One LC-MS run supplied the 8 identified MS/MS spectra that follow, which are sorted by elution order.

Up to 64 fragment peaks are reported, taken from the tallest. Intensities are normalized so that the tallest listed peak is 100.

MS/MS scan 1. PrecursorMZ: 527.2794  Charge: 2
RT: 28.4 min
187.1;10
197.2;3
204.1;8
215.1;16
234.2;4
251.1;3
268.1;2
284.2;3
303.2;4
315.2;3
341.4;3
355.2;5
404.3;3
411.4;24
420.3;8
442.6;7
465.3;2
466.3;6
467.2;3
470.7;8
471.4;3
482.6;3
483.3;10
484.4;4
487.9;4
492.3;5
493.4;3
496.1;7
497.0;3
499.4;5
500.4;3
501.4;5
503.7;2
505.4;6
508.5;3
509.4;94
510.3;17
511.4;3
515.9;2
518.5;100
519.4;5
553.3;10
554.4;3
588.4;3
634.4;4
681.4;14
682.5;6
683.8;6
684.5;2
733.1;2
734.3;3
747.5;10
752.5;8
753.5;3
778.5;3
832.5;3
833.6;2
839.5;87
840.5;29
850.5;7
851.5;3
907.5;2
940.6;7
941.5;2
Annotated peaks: a2 or y2-NH3 (187.1), b2-H2O (197.2), y2 (204.1), b2 (215.1), b3-H2O (284.2), y3 (303.2), b4-H2O (355.2), y8-H2O++ (411.4), y4 (466.3), b5-H2O (483.3), b5 (501.4), precursor-H2O++ (518.5), y5 (553.3), y5 iso1 (554.4), b6 (588.4), y6 (681.4), y6 iso1 (682.5), y7 (752.5), y7 iso1 (753.5), b8-H2O (832.5), y8 (839.5), y8 iso1 (840.5), b8 (850.5), b8 iso1 (851.5), b9 (907.5), y9 (940.6), y9 iso1 (941.5)
Proposed sequence: LTSAQSYVGK (confidence 90%)
Formula: C46H76N12O16
Protein match: Exo-glucosaminidase LytG (lytG, O32083)
Precursor neutral mass: 1052.544 Da

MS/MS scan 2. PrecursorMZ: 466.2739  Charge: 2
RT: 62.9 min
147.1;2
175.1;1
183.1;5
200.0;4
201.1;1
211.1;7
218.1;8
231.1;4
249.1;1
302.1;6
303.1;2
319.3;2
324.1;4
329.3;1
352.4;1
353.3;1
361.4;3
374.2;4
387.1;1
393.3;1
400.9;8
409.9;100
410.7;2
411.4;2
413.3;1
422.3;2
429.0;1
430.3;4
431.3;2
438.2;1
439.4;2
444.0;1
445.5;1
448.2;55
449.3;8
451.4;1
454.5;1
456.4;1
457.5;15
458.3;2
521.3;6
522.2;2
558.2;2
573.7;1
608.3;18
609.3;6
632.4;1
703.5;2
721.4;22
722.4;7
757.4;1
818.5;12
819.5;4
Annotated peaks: a2 (183.1), b2 (211.1), b3 (324.1), y6++ (361.4), y3 (374.2), y7++ (409.9), precursor-H2O++ (457.5), y4 (521.3), y4 iso1 (522.2), y5 (608.3), y5 iso1 (609.3), y6 (721.4), y6 iso1 (722.4), y7 (818.5), y7 iso1 (819.5)
Proposed sequence: IPLSFAQR (confidence 99%)
Formula: C43H70N12O11
Protein match: Dimodular nonribosomal peptide synthase (dhbF, P45745)
Precursor neutral mass: 930.533 Da

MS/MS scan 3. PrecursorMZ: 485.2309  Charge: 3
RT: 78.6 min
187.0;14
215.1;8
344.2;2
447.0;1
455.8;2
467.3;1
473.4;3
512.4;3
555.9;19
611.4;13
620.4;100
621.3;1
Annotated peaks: a2 (187.0), b2 (215.1), b3 (344.2), y7++ (455.8), y8++ (512.4), y9++ (555.9), y10-H2O++ (611.4), y10++ (620.4)
Proposed sequence: DVESLNMYHAFK (confidence 90%)
Formula: C65H96N16O20S
Protein match: Trehalose-6-phosphate hydrolase (treA, P39795)
Precursor neutral mass: 1452.671 Da

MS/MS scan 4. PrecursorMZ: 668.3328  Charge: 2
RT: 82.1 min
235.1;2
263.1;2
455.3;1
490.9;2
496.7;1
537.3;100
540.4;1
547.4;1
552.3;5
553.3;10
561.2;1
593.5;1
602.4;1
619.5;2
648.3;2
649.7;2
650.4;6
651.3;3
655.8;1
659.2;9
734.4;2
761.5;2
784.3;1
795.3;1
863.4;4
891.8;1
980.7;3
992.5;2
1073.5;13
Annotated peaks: a2 (235.1), b4-H2O (455.3), y9++ (537.3), y5 (619.5), precursor-H2O++ (659.2), y7 (863.4), y9 (1073.5)
Proposed sequence: YVPIEDPEAFR (confidence 90%)
Formula: C62H90N14O19
Protein match: tRNA uridine(34) hydroxylase (trhO, O31457)
Precursor neutral mass: 1334.651 Da

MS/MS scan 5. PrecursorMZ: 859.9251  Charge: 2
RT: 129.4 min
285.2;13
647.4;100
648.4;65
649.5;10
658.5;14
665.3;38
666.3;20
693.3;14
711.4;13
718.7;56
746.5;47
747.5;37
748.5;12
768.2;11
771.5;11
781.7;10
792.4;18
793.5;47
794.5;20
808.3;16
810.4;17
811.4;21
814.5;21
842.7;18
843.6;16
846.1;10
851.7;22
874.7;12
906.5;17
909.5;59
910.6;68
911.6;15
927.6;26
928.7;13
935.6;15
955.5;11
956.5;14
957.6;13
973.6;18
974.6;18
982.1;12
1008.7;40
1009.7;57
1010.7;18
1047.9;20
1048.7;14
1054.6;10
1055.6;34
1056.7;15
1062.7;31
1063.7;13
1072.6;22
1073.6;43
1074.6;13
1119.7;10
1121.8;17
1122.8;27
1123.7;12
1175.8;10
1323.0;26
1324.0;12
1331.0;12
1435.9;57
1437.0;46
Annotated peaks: y5 (647.4), b6-H2O (693.3), b6 (711.4), y6 (746.5), b7-H2O (792.4), b7 (810.4), y7 (909.5), b8-H2O (955.5), b8 (973.6), y8 (1008.7), b9-H2O (1054.6), b9 (1072.6), y9 (1121.8)
Proposed sequence: EYSSMIVYVPEFVR (confidence 90%)
Formula: C80H119N17O23S
Protein match: Replicative helicase loader DnaI (dnaI, P06567)
Precursor neutral mass: 1717.836 Da

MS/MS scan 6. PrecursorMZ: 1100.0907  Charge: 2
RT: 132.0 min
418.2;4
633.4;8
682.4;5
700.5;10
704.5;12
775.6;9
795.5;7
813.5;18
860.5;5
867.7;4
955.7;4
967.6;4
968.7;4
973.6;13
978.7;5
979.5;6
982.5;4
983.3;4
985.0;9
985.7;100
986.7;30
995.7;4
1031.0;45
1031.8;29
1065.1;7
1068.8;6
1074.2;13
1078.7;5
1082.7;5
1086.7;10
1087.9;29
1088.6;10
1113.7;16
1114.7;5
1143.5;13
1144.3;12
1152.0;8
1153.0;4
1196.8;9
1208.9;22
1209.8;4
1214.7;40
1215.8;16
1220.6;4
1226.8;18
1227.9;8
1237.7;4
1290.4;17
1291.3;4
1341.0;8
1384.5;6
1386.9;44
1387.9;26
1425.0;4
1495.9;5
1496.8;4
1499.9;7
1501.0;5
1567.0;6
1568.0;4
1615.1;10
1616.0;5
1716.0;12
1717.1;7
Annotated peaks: y4 (418.2), y7 (633.4), b7-H2O (682.4), b7 (700.5), y8 (704.5), y9 (775.6), b8-H2O (795.5), b8 (813.5), b9-H2O (955.7), y11-H2O (967.6), y11-NH3 (968.7), b9 (973.6), y19++ (979.5), y11 (985.7), y11 iso1 (986.7), b10-H2O (1068.8), b10 (1086.7), y12 (1113.7), y12 iso1 (1114.7), b11-H2O (1196.8), y13-H2O (1208.9), b11 (1214.7), b11 iso1 (1215.8), y13 (1226.8), y13 iso1 (1227.9), y14 (1386.9), y14 iso1 (1387.9), b13 (1425.0), b14 (1495.9), b14 iso1 (1496.8), y15 (1499.9), y15 iso1 (1501.0), b15 (1567.0), b15 iso1 (1568.0), y16 (1615.1), y16 iso1 (1616.0), y17 (1716.0), y17 iso1 (1717.1)
Proposed sequence: AGIEITDIC(cam)LQPLAAGSAALSK (confidence 99%)
Formula: C95H163N25O32S
Protein match: Cell division protein FtsA (ftsA, P28264)
Precursor neutral mass: 2198.167 Da

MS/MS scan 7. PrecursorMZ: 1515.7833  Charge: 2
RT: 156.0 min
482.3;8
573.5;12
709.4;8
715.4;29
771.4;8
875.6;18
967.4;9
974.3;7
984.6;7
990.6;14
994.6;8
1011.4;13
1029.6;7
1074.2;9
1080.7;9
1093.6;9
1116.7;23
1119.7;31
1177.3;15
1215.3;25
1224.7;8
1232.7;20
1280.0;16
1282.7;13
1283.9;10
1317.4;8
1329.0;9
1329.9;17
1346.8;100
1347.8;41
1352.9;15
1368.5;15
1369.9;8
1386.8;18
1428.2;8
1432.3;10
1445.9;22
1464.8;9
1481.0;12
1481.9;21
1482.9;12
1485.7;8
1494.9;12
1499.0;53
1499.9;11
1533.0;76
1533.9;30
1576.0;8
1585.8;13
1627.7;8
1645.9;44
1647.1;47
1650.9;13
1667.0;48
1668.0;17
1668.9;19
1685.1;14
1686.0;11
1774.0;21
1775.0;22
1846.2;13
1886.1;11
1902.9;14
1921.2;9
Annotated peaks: b6 (715.4), y9 (875.6), y10 (990.6), y11 (1119.7), y24++ (1215.3), y12 (1232.7), y13 (1346.8), y13 iso1 (1347.8), y26++ (1352.9), y14 (1445.9), b14-H2O (1481.0), b14-NH3 (1481.9), b14-NH3 iso1 (1482.9), b14 (1499.0), b14 iso1 (1499.9), y15 (1533.0), y15 iso1 (1533.9), b15 (1585.8), y16 (1645.9), y16 iso1 (1647.1), b16-H2O (1667.0), b16 (1685.1), b16 iso1 (1686.0), y17 (1774.0), y17 iso1 (1775.0)
Proposed sequence: NLVFQIGANATQQISVNIEDMGADALGIK (confidence 90%)
Formula: C131H216N36O44S
Protein match: Flagellin (hag, P02968)
Precursor neutral mass: 3029.552 Da

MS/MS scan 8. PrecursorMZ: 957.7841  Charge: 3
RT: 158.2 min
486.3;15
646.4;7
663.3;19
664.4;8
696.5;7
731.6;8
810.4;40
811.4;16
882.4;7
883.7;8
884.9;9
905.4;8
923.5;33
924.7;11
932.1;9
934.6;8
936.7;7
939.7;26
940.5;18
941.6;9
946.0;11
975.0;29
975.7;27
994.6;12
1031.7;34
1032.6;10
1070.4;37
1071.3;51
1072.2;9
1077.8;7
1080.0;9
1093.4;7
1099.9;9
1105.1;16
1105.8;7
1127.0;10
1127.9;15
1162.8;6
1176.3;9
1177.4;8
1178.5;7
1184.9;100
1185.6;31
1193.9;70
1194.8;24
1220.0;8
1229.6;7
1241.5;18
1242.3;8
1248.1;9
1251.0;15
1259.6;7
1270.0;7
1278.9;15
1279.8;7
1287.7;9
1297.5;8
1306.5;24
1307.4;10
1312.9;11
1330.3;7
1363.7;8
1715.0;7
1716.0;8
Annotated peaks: b5 (486.3), y6-NH3 (646.4), y6 (663.3), y6 iso1 (664.4), b7 (696.5), y7 (810.4), y7 iso1 (811.4), y8-H2O (905.4), y8 (923.5), b16++ (939.7), b17++ (975.0), y9 (994.6), b18++ (1031.7), b19++ (1105.1), b20++ (1162.8), y20++ (1193.9), b22++ (1248.1), y22++ (1278.9), b23++ (1312.9), b15 (1715.0), b15 iso1 (1716.0)
Proposed sequence: DSLGLPISWLENEMEYALFDNGETK (confidence 90%)
Formula: C128H191N29O44S
Protein match: Uncharacterized protein YraH (yraH, O07918)
Precursor neutral mass: 2870.330 Da

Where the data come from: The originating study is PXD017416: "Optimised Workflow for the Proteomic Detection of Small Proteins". This sample is of Bacillus subtilis subsp. subtilis str. 168 origin. Sample details: strain: 168 trp+; material: cells; extract: trypsin digest; method: LTQ Orbitrap Elite, CID. The digesting enzyme was trypsin. Fragmentation was carried out by CID. MS2 resolution: low (0.5 m/z tolerance).